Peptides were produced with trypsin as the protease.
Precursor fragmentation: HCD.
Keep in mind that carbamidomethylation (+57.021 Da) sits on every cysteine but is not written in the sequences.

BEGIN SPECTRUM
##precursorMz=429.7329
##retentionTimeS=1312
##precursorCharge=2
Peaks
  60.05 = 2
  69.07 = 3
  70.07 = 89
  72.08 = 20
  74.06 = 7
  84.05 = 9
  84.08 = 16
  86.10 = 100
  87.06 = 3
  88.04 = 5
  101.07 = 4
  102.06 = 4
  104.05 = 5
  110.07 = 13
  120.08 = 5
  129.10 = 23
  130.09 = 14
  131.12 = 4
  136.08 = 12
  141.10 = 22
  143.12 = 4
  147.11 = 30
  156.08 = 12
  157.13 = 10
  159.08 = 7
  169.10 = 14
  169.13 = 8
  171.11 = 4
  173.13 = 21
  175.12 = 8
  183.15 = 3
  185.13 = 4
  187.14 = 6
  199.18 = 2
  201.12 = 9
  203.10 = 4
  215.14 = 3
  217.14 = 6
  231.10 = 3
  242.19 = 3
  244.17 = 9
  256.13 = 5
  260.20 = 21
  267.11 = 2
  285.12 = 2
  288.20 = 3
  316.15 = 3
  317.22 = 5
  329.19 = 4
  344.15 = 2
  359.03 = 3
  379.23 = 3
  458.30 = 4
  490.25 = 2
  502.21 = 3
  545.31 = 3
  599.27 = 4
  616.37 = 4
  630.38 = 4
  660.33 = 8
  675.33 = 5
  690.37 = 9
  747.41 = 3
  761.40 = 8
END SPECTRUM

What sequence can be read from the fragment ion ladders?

The precursor appears at m/z 429.7329 with charge 2+; its neutral mass is 857.451 Da.

Series: y; read from: C-terminus; start: water plus a proton (19.018):
y1 147.11: +128.09 = K
y2 260.20: +113.09 = L/I
y4 490.25: +230.05 = maybe D + D
y6 690.37: +200.12 = a gap, perhaps L/I + S, or T + V
y7 761.40: +71.03 = A
The gap from the last y ion to the whole peptide (MH+) is 97.06, which corresponds to P

The b series goes from the N-terminus, and its starting value is a proton (1.007):
b2 169.10: +168.09 = a gap, perhaps A + P
b3 256.13: +87.03 = S
b ion 599.27: +343.14 = an unresolved gap
Delta mass, final b ion to full peptide (MH+ minus water): 241.18 = a gap, perhaps K + L/I

Given the precursor mass, the b ion at 256.13 and the y ion at 490.25 break bonds that are 113.09 apart: L/I

The steps fix PASL[230.05 Da]LK, where a mass stands for residues that they leave open. Each L may be isoleucine.

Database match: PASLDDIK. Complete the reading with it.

Gap 230.05 -> DD (230.054)
The peptide's calculated mass is 857.449 Da.

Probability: 98%
Fragment assignments:
86.10	L/I immonium
70.07	P immonium
147.11	y1
129.10	y1-H2O
141.10	a2
173.13	internal-SL-CO
260.20	y2
84.08	K-NH3 immonium
130.09	y1-NH3
169.10	b2
201.12	internal-SL
690.37	y6
761.40	y7
159.08	internal-AS
88.04	D immonium
256.13	b3
599.27	b6
316.15	internal-SLD
242.19	y2-H2O
60.05	S immonium
344.15	internal-LDD
490.25	y4